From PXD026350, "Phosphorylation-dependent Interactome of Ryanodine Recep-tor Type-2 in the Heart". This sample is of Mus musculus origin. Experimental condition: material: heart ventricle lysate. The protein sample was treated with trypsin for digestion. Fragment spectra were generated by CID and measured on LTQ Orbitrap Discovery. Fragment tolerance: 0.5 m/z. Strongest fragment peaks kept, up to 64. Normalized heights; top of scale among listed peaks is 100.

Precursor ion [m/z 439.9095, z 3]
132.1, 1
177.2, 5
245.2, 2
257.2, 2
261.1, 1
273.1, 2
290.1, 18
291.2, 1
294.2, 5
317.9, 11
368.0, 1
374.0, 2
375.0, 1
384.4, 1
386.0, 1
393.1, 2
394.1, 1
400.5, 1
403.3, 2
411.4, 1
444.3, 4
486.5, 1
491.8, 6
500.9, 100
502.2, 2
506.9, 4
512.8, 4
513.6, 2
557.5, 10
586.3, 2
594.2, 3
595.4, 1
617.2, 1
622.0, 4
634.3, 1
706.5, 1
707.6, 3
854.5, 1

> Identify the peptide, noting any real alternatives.
(cam)-FLLGGRHGEFK
Assignment confidence: 85%
Close rivals: another sequence or form (15%)

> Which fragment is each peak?
- 177.2: a_1
- 290.1: a_2
- 294.2: y_2
- 317.9: b_2
- 403.3: a_3
- 444.3: y_8 2+
- 491.8: y_9-H2O 2+
- 500.9: y_9 2+
- 512.8: b_9 2+
- 557.5: y_10 2+

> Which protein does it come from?
Ryanodine receptor 1 (Ryr1, E9PZQ0), residues 792 to 802 (other genes whose proteins hold it: 1).

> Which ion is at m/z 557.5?
The identity of the m/z 557.5 peak is y_10 2+: the last 10 residues (LLGGRHGEFK), charge 2+.